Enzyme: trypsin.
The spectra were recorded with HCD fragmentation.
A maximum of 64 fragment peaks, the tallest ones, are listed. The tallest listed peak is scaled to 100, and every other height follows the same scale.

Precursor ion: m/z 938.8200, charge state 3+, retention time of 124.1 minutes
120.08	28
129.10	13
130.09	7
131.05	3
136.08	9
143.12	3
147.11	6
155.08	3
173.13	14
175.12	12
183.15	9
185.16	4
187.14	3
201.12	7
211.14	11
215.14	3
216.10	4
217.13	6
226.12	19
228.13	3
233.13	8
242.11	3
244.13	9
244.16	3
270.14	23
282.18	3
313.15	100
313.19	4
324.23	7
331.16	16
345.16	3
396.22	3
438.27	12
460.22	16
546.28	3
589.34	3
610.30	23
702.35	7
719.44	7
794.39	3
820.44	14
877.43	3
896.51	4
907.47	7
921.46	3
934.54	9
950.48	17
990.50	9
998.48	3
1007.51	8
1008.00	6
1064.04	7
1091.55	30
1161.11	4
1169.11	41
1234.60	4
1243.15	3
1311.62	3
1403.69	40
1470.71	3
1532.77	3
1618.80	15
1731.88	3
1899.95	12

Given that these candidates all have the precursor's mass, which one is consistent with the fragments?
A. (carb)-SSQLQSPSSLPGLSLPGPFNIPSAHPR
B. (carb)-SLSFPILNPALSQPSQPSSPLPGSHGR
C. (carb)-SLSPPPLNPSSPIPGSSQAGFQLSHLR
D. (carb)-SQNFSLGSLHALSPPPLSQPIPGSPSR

Pick B, (carb)-SLSFPILNPALSQPSQPSSPLPGSHGR. Match counts for b and y ions: 2 for A, 18 for B, 4 for C and 2 for D.

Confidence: 0.99
Ions assigned: 120.08 = imm(F), 131.05 = b1, 155.08 = PG internal, 173.13 = LS-CO internal, 175.12 = y1, 183.15 = PI-CO internal, 201.12 = LS internal, 211.14 = PI internal, 216.10 = SQ internal, 226.12 = b2-H2O, 228.13 = LN internal, 242.11 = PGS internal, 244.13 = b2, 282.18 = PAL internal, 313.15 = b3-H2O, 324.23 = PIL internal, 331.16 = b3, 396.22 = LNPA internal, 438.27 = PILN internal, 460.22 = b4-H2O, 546.28 = y11++, 610.30 = y6, 702.35 = y14++, 820.44 = y8, 907.47 = y9, 950.48 = y19++, 1007.51 = y20++, 1064.04 = y21++, 1091.55 = y11, 1169.11 = y23++, 1403.69 = y14, 1618.80 = y16, 1731.88 = y17, 1899.95 = y19